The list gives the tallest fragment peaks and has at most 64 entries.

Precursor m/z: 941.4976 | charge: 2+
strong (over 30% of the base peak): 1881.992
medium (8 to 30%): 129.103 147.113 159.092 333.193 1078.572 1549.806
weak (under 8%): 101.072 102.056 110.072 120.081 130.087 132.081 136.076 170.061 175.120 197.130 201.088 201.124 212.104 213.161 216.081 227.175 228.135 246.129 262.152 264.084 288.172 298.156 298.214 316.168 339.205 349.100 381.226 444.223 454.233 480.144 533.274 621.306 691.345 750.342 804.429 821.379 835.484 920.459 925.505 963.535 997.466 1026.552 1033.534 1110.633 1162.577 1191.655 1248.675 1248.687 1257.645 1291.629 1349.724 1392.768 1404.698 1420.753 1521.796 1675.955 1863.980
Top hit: (-17.03)-QLRPFPLQDIGTAEWK
Match probability: 99%
Other possibilities: none close
Calculated monoisotopic mass: 1880.9785 Da
Mass error: +1.1 ppm
Taxon: Trypanosoma brucei
Stretches of unproven order: Q1-R3, P4-F5, P6-L7
Fragment annotation:
- immonium Q, 101.072
- immonium E, 102.056
- immonium F, 120.081
- y1-18, 129.103
- y1-17, 130.087
- y1, 147.113
- immonium W, 159.092
- a2, 197.130
- int. AE, 201.088
- y2-17, 316.168
- y2, 333.193
- int. PLQ, 339.205
- b3, 381.226
- y3-18, 444.223
- int. PLQD, 454.233
- y4, 533.274
- y6, 691.345
- y7, 804.429
- b7, 835.484
- b8, 963.535
- b9, 1078.572
- b10, 1191.655
- b11, 1248.675
- y11, 1257.645
- b12, 1349.724
- a13, 1392.768
- b13, 1420.753
- b14, 1549.806
- precursor, 1881.992

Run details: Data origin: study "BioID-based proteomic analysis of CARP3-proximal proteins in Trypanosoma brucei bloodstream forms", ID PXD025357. Species: Trypanosoma brucei. Conditions of this sample: material: cells; time: bloodstream form. Digestion was done with trypsin. Spectrometer: Q Exactive. Processing: isotope clusters collapsed and converted to charge 1; other peaks left as measured.